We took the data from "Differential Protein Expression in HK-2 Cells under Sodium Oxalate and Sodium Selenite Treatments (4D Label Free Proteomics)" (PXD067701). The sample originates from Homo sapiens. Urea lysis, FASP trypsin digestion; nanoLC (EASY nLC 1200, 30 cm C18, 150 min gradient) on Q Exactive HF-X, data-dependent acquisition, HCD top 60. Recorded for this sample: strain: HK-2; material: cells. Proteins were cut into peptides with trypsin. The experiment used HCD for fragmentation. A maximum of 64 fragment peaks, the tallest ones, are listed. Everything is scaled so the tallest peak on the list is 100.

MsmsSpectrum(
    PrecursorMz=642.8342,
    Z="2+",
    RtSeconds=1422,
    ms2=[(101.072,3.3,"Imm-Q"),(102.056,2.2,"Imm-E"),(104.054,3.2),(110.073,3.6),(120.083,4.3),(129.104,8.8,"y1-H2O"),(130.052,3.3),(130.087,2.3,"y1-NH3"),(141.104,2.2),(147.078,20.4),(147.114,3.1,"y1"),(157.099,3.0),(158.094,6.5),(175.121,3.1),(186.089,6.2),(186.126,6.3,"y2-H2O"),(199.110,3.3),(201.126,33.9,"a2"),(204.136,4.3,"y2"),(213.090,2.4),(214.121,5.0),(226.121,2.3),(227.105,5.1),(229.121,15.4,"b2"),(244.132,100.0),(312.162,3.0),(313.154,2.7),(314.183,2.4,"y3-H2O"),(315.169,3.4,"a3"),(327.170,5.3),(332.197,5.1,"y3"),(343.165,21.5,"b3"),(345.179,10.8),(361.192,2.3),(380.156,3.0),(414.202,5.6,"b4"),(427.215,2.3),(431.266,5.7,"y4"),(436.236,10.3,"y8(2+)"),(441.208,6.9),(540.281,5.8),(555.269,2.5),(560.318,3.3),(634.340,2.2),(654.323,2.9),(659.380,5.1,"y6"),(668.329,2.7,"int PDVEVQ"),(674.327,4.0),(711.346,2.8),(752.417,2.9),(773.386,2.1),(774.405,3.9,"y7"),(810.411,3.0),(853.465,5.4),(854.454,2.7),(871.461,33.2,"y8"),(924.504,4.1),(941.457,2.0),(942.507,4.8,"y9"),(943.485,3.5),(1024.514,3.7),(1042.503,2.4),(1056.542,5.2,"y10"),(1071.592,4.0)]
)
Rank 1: DINAPDVEVQGK
Probability correct: 0.99
Modified residues: none
Monoisotopic mass: 1283.6357 Da
Bond coverage: 9 of 11
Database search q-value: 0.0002
Species: Homo sapiens
Measured neutral mass: 1283.654 Da
Stretches of unproven order: D1-I2, V7-E8